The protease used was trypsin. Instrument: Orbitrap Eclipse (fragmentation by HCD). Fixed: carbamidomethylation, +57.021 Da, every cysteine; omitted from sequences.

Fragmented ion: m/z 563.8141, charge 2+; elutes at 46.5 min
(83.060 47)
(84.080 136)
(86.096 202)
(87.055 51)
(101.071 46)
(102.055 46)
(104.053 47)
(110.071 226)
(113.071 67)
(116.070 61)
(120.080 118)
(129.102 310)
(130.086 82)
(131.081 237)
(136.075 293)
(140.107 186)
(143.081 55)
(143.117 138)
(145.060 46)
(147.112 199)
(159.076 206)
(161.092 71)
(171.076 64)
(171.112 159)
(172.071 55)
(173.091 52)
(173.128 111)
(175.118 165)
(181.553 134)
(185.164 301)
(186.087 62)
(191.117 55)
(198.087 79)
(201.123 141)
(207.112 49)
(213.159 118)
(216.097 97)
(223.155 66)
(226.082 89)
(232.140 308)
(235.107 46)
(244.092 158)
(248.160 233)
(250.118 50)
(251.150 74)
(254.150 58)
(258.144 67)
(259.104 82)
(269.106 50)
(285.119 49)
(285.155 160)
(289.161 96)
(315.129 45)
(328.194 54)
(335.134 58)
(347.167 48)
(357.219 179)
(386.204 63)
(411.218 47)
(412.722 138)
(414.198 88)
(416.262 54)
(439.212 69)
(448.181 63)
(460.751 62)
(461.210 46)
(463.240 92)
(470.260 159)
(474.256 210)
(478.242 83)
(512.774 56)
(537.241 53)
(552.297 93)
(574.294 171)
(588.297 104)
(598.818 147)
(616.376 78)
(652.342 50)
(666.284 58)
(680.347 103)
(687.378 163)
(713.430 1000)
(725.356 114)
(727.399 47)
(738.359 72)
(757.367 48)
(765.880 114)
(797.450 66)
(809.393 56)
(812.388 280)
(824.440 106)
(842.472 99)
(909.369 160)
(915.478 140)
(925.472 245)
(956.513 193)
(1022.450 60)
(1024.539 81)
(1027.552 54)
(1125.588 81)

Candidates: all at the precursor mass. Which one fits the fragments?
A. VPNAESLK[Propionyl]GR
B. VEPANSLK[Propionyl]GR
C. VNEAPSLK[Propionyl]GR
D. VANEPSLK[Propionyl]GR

The peptide is VANEPSLK[Propionyl]GR (D).

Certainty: 0.90
Fragment annotation: 86.096 -> immonium L/I, 87.055 -> immonium N, 102.055 -> immonium E, 143.117 -> a(2), 171.112 -> b(2), 175.118 -> y(1), 232.140 -> y(2), 285.155 -> b(3), 315.129 -> internal ANE, 357.219 -> y(6)^2+, 386.204 -> a(4), 414.198 -> b(4), 416.262 -> y(3), 616.376 -> y(5), 713.430 -> y(6), 842.472 -> y(7), 956.513 -> y(8), 1027.552 -> y(9)